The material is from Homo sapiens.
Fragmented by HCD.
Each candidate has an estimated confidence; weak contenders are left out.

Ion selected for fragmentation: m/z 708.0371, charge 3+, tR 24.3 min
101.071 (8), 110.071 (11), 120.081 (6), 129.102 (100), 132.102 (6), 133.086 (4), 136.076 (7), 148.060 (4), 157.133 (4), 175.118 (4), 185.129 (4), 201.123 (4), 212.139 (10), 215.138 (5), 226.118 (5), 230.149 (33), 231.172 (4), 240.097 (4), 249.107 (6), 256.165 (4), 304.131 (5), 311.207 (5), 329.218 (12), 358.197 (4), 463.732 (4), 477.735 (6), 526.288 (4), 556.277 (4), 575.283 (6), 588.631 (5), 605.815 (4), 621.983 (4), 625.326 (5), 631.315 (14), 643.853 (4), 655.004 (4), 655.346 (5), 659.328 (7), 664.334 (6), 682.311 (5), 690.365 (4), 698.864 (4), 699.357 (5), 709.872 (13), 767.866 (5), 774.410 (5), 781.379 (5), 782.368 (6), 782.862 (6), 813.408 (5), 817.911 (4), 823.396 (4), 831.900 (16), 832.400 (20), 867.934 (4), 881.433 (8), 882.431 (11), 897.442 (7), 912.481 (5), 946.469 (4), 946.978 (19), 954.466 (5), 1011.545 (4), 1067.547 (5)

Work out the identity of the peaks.
101.071 = immonium Q, 110.071 = immonium H, 132.102 = y1, 212.139 = b2-H2O, 230.149 = b2, 231.172 = y2, 311.207 = b3-H2O, 329.218 = b3, 556.277 = b10^2, 575.283 = b5, 605.815 = b11^2, 625.326 = y5, 655.346 = b12^2, 698.864 = b13^2, 774.410 = y14^2, 813.408 = y7, 817.911 = b15^2, 882.431 = b16^2, 897.442 = y16^2, 912.481 = y8, 946.469 = b17^2, 946.978 = y17^2, 1011.545 = y9

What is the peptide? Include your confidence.
TKVMDVHDGKVVSTHEQVL (99%)

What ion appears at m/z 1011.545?
m/z 1011.545 is labelled y9, which refers to the last 9 residues (VVSTHEQVL), charge 1+.

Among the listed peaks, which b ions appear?
b2, b3, b5, b10, b11, b12, b13, b15, b16 and b17.